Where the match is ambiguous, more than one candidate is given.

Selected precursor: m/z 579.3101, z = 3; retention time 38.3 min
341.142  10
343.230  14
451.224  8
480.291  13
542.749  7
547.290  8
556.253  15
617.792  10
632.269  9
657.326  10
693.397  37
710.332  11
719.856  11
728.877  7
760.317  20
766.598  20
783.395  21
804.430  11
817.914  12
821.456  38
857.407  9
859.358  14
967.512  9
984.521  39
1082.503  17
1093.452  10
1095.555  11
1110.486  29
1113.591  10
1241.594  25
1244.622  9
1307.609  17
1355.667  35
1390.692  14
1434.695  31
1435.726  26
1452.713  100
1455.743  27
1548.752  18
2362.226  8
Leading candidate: [Carbamidomethyl]-LLPNEQYQNVHPVK, good
Mass error: +1.8 ppm | Intensity explained: 58% | Order taken from the database: E5-Q6, N9-V10, P12-K14
Explained peaks: 1452.713 is y12, 984.521 is y8, 821.456 is y7, 693.397 is y6, 1355.667 is y11, 1434.695 is y12-H2O, 1241.594 is y10, 783.395 is y13++, 760.317 is internal PNEQYQ, 1548.752 is y13-NH3, 343.230 is y3, 480.291 is y4, 1095.555 is y9-NH3, 804.430 is y7-NH3, 341.142 is internal PNE, 967.512 is y8-NH3

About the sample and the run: Proteolytic enzyme: trypsin. Instrument = timsTOF Pro.